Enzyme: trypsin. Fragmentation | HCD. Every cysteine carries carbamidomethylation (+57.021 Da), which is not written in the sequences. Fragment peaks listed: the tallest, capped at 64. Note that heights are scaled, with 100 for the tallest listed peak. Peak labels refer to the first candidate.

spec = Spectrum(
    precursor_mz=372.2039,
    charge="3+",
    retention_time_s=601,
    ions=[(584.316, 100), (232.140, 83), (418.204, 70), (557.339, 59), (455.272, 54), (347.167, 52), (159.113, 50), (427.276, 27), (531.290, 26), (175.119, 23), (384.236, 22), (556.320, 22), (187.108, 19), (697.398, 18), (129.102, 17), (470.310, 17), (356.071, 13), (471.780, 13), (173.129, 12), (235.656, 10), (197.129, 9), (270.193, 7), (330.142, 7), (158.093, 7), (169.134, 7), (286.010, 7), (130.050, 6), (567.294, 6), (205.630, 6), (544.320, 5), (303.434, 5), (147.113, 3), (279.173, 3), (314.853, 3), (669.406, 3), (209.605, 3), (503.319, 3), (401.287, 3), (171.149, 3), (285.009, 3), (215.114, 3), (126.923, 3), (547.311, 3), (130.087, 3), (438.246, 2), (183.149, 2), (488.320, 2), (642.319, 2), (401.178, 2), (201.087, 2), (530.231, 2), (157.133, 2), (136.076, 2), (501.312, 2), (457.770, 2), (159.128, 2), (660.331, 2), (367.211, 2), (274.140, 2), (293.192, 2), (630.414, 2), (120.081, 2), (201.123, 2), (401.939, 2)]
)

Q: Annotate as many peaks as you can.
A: 175.119: y1+ +R | 232.140: y2+ +G | 347.167: y3+ +N(+0.98) | 418.204: y4+ +A | 209.605: y4++ | 531.290: y5+ +L | 660.331: y6+ +E | 270.193: b2+ +RL | 384.236: b3+ +N | 455.272: b4+ +A | 584.316: b5+ +E | 697.398: b6+ +L | 158.093: y1-NH3+ | 215.114: y2-NH3+ | 330.142: y3-NH3+ | 401.178: y4-NH3+ | 642.319: y6-H2O+ | 367.211: b3-NH3+ | 438.246: b4-NH3+ | 567.294: b5-NH3+ | 427.276: a4+ | 556.320: a5+ | 669.406: a6+ | 201.087: int. AE

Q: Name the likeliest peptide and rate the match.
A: RLNAELAN(+0.98)GR
Confidence: almost certain

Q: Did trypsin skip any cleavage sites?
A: 1 found, after R1.